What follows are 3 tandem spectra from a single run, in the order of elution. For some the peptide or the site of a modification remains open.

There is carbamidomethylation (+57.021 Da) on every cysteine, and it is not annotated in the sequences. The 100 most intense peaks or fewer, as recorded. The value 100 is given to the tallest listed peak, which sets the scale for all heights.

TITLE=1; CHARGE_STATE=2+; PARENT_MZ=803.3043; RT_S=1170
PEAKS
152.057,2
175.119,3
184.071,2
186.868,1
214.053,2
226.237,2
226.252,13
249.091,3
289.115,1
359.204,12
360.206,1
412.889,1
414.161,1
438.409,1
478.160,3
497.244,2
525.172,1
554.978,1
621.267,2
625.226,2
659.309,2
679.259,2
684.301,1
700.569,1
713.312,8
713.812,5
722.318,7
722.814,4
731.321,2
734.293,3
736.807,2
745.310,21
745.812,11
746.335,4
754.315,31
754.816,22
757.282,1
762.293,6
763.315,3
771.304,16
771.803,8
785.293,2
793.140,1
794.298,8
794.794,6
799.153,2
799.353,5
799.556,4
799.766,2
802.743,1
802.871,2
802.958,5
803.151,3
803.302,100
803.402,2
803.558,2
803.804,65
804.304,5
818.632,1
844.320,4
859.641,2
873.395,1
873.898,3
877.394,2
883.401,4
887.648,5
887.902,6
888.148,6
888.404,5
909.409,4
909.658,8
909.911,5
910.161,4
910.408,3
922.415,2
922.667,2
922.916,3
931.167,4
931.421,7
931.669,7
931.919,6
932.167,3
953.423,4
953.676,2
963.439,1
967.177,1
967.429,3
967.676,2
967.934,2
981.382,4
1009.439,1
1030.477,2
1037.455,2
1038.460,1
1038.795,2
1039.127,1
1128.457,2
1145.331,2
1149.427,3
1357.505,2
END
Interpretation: TM[Oxidation]NDFHSSGSS[Phospho]PSR, probability 80% or TM[Oxidation]NDFHSS[Phospho]GSSPSR, probability 10% or TM[Oxidation]NDFHSSGS[Phospho]SPSR, probability 10%
Same sequence; the site is what is uncertain.
What each peak is (best match): 803.302 is parent^2 | 803.804 is parent^2 M+1 | 754.315 is parent-H3PO4^2 | 754.816 is parent-H3PO4^2 M+1 | 771.304 is parent-CH4SO^2 | 359.204 is y3 | 794.298 is parent-H2O^2 | 771.803 is parent-CH4SO^2 M+1 | 794.794 is parent-H2O^2 M+1 | 762.293 is b6 | 804.304 is parent^2 M+2 | 844.320 is y8 | 746.335 is y8-H3PO4 | 883.401 is y9-H3PO4 | 981.382 is y9 | 175.119 is y1 | 1149.427 is b11-H3PO4 | 478.160 is b4 | 249.091 is b2 | 734.293 is a6 | 679.259 is y12^2 | 659.309 is y7-H3PO4 | 1030.477 is y10-H3PO4 | 1357.505 is y12 | 625.226 is b5 | 1128.457 is y10 | 360.206 is y3 M+1 | 757.282 is y7 | 414.161 is b4-CH4SO

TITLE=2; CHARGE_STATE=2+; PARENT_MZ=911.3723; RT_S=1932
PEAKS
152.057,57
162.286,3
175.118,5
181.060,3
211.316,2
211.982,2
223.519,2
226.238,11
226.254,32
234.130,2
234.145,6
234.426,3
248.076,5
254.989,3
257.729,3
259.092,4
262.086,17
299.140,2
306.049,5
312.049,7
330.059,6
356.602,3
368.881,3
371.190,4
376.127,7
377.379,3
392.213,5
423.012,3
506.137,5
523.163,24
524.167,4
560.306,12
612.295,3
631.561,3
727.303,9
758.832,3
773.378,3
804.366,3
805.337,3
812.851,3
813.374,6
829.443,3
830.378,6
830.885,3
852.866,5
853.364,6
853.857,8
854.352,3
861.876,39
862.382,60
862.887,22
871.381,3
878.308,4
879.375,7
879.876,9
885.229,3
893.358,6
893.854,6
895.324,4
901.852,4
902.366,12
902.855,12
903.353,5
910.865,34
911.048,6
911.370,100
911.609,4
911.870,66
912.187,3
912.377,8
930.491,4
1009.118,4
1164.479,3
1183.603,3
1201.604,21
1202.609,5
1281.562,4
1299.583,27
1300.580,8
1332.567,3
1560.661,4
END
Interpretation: NM[Oxidation]NM[Oxidation]PSSTSLS[Phospho]PAGTSK, probability 99%
What each peak is: 911.370 is parent^2 | 911.870 is parent^2 M+1 | 862.382 is parent-H3PO4^2 | 1299.583 is y13 | 523.163 is b4 | 862.887 is parent-H3PO4^2 M+1 | 1201.604 is y13-H3PO4 | 262.086 is b2 | 902.366 is parent-H2O^2 | 560.306 is y6 | 902.855 is parent-NH3^2 | 879.876 is parent-CH4SO^2 M+1 | 727.303 is y7 | 1300.580 is y13 M+1 | 912.377 is parent^2 M+2 | 879.375 is parent-CH4SO^2 | 376.127 is b3 | 234.145 is y2 | 903.353 is parent-NH3^2 M+1 | 392.213 is y4 | 506.137 is b4-NH3 | 1202.609 is y13-H3PO4 M+1 | 1281.562 is y13-H2O | 930.491 is y10-H3PO4 | 1560.661 is y15 | 878.308 is b8-NH3 | 895.324 is b8 | 524.167 is b4 M+1 | 1332.567 is b13-H3PO4 | 829.443 is y9-H3PO4

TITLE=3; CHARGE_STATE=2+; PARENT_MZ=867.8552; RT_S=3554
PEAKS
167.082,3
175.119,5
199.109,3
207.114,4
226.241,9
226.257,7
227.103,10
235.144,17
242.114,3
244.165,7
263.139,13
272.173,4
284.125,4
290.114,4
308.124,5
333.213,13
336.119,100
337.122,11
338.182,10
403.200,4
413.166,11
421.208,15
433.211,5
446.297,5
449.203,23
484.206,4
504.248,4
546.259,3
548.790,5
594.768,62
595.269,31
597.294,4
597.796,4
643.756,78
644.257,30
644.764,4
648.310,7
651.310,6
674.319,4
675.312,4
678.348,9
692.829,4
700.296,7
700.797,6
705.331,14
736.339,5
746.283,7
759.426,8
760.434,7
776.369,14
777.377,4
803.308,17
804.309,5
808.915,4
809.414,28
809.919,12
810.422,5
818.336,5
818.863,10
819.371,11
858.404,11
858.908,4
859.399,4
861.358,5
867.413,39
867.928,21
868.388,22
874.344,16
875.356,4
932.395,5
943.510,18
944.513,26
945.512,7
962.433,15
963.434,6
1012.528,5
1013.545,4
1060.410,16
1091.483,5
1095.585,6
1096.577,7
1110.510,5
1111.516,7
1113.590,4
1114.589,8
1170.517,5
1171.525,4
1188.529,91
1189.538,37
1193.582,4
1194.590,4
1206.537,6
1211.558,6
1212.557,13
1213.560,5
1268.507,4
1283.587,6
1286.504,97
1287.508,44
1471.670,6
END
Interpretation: GDYLPEGEAGPSGS[Phospho]YR, probability 80% or GDYLPEGEAGPS[Phospho]GSYR, probability 20%
Same sequence; the site is what is uncertain.
What each peak is (best match): 336.119 is b3 | 1286.504 is y12 | 1188.529 is y12-H3PO4 | 643.756 is y12^2 | 594.768 is y12-H3PO4^2 | 1287.508 is y12 M+1 | 1189.538 is y12-H3PO4 M+1 | 595.269 is y12-H3PO4^2 M+1 | 644.257 is y12^2 M+1 | 449.203 is b4 | 803.308 is y7 | 1060.410 is y10 | 874.344 is y8 | 962.433 is y10-H3PO4 | 421.208 is a4 | 776.369 is y8-H3PO4 | 705.331 is y7-H3PO4 | 337.122 is b3 M+1 | 819.371 is parent-H3PO4^2 M+1 | 413.166 is internal PEGE | 227.103 is internal PE | 338.182 is y2 | 818.863 is parent-H3PO4^2 | 648.310 is y6-H3PO4 | 700.296 is y13^2 | 746.283 is y6 | 700.797 is y13^2 M+1 | 963.434 is y10-H3PO4 M+1 | 651.310 is y13-H3PO4^2 | 1091.483 is y11-H3PO4 | 175.119 is y1 | 308.124 is a3 | 932.395 is b9 | 804.309 is y7 M+1 | 861.358 is b8 | 284.125 is internal PEG | 484.206 is internal PEGEA | 644.764 is y12^2 M+2 | 1268.507 is y12-H2O | 777.377 is y8-H3PO4 M+1 | 242.114 is internal GPS | 546.259 is b5 | 199.109 is internal PE-CO

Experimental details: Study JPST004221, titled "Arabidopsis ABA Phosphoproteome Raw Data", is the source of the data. Biological source: Arabidopsis thaliana. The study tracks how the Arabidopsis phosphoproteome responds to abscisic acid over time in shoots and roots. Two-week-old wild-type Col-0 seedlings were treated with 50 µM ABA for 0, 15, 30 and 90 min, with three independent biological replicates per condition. Sample conditions: strain: Col-0; genotype: wild type; material: root; treatment: abscisic acid (ABA); dose: 50 µM; time: 0 min; extract: phosphopeptide enrichment (HAMMOC). Digestion of the proteins employed trypsin. Data were collected with HCD fragmentation on Q Exactive.